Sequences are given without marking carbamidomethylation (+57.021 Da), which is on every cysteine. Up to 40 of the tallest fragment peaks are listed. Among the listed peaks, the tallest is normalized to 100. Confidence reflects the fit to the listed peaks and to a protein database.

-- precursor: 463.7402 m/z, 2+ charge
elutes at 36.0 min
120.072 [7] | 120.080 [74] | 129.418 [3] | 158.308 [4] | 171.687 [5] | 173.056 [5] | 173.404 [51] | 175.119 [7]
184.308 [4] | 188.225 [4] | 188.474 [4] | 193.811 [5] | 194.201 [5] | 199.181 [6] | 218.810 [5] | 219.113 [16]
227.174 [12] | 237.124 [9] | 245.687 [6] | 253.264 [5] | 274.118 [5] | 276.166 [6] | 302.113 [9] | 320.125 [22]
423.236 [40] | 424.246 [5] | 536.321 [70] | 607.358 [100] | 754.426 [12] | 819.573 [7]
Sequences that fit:
#1 DGFALFTR | confident
Mods: none; Mass error: +0.1 ppm; Matched intensity: 70%; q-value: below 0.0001
Peak identities: y5 at 607.358; imm(F) at 120.080; y4 at 536.321; y3 at 423.236; b3 at 320.125; FA internal at 219.113; y6 at 754.426; b3-H2O at 302.113; y1 at 175.119; y2 at 276.166; b2 at 173.056

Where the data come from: The sample derives from Ferrimicrobium acidiphilum DSM 19497. Experimental condition: strain: DSM 19497; material: cells. The enzyme used for digestion was trypsin. Instrument used: Orbitrap Fusion. Fragmentation used: HCD.